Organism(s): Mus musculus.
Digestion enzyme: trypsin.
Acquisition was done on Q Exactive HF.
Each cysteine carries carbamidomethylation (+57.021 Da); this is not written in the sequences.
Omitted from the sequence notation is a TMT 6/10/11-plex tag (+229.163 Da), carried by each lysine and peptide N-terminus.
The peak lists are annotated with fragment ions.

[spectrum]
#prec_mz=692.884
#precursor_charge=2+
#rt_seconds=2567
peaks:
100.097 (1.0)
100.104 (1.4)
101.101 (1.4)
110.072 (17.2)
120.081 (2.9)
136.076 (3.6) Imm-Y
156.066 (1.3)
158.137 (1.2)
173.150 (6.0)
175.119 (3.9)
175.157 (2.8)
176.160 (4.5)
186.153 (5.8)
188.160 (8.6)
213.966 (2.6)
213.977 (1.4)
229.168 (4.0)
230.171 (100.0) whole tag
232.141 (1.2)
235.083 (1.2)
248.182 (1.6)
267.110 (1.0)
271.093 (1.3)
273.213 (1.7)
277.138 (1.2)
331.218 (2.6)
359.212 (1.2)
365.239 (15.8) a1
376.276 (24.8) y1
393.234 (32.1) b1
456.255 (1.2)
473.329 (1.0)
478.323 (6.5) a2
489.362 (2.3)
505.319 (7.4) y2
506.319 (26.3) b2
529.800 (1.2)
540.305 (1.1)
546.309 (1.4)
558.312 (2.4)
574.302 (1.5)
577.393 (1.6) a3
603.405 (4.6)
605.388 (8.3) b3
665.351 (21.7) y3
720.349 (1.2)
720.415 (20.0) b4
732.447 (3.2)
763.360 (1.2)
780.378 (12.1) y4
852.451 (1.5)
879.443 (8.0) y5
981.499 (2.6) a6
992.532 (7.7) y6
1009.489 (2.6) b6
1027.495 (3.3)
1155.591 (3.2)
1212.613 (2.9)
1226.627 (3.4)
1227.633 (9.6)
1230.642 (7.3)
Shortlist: {"YLVDCEK": "99%"}
Modifications: only the fixed ones
Formula: C56[13C]8H103N11[15N]2O18S
Monoisotopic mass: 1383.7474 Da
Taxon: Mus musculus
Order taken from the database: none